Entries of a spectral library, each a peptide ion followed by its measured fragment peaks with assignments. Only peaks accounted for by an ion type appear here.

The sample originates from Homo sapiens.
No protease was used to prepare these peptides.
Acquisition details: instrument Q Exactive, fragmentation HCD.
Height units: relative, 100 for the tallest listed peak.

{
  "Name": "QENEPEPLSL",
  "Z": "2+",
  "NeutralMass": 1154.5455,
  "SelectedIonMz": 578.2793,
  "moz": [84.045, 86.097, 87.056, 101.071, 102.055, 132.102, 183.149, 199.108, 201.124, 211.144, 219.134, 227.103, 241.081, 244.093, 258.108, 280.166, 298.176, 324.155, 355.122, 411.261, 429.271, 437.240, 470.190, 483.183, 484.167, 501.194, 709.275, 710.269, 727.289, 919.414, 920.406, 937.426],
  "h": [11.2, 89.3, 4.9, 8.8, 13.1, 51.8, 26.3, 4.9, 21.0, 26.7, 100.0, 21.4, 4.7, 11.4, 7.4, 10.5, 26.3, 8.1, 13.0, 11.1, 30.7, 8.1, 4.6, 14.8, 13.7, 27.5, 26.5, 13.3, 74.8, 5.2, 5.8, 12.1],
  "ion": ["immonium E-H2O", "immonium L/I", "immonium N", "a1", "immonium E", "y1", "internal-PL-CO", "internal-EP-CO", "y2-H2O", "internal-PL", "y2", "internal-EP", "b2-NH3", "internal-EN", "b2", "internal-PLS-H2O", "internal-PLS", "internal-PEP", "b3-NH3", "y4-H2O", "y4", "internal-PEPL", "internal-ENEP", "b4-H2O", "b4-NH3", "b4", "b6-H2O", "b6-NH3", "b6", "b8-H2O", "b8-NH3", "b8"]
}
How sure: very strong